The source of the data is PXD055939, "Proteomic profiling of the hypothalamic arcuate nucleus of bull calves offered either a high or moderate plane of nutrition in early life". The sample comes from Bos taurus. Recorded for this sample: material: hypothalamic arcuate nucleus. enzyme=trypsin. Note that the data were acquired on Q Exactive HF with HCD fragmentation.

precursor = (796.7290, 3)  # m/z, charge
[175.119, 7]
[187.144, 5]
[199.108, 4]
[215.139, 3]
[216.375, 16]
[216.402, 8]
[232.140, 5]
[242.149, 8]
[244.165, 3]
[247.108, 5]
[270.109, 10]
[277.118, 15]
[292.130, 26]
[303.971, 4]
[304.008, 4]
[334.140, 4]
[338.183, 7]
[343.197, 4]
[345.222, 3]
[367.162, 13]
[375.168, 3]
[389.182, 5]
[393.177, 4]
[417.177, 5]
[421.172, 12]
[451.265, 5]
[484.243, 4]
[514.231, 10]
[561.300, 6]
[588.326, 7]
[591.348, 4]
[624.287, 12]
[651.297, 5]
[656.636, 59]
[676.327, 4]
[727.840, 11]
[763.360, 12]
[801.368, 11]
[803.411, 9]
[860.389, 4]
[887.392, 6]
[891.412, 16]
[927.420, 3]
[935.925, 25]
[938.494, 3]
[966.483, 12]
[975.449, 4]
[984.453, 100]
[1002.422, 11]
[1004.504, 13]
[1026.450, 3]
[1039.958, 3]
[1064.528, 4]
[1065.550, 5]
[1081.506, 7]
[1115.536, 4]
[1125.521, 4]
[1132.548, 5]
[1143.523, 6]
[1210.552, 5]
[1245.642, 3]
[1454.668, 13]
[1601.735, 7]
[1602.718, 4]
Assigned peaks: 175.12 [y(1)], 187.14 [a(2)], 215.14 [b(2)], 232.14 [y(2)], 343.20 [b(3)], 345.22 [y(3)], 561.30 [y(5)], 676.33 [y(6)], 763.36 [y(7)], 860.39 [b(7)], 891.41 [y(8)], 1004.50 [y(9)], 1026.45 [b(9)-18], 1115.54 [y(10)-17], 1125.52 [b(10)-18], 1132.55 [y(10)], 1143.52 [b(10)], 1245.64 [y(11)]
Top candidate: TLQWDTDPSVLQLQSDSELGR
Match confidence: 99%
Elemental formula: C102H162N28O38; Calculated monoisotopic mass: 2387.1605 Da; Error: +2.0 ppm; Bond coverage: 13 of 20; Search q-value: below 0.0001; Observed mass: 2387.165 Da
Apparently also in the isolation window: SGFEPPGDFPFEDYSQHIYR/3 at m/z 796.69, with 292.13 [b(3)], 338.18 [y(2)], 421.17 [b(4)], 451.27 [y(3)], 588.33 [y(4)], 803.41 [y(6)], 966.48 [y(7)], 1081.51 [y(8)], 1210.55 [y(9)], 1454.67 [y(11)], 1601.74 [y(12)]